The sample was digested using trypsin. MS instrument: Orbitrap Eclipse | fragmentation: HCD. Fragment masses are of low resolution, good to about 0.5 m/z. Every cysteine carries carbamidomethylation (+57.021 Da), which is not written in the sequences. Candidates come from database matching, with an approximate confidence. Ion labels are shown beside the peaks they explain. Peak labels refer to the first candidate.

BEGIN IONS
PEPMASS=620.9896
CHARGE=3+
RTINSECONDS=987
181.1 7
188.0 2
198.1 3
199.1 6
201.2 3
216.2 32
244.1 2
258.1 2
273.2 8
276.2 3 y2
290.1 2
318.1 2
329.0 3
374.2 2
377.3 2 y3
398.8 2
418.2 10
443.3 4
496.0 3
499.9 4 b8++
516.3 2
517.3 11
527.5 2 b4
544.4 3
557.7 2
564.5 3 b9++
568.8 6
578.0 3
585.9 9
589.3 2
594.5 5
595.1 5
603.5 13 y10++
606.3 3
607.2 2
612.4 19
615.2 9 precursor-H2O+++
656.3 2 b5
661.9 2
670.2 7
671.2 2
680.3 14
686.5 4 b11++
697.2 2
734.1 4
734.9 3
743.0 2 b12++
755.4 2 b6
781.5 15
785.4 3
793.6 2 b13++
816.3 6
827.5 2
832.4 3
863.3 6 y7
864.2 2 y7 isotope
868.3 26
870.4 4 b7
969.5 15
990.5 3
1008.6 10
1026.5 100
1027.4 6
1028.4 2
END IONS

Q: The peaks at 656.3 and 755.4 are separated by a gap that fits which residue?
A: Difference 99.1, in line with valine (V) (residue mass 99.1).

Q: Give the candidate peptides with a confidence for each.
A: RKIEEVDKEDEITEK [confident, 99%]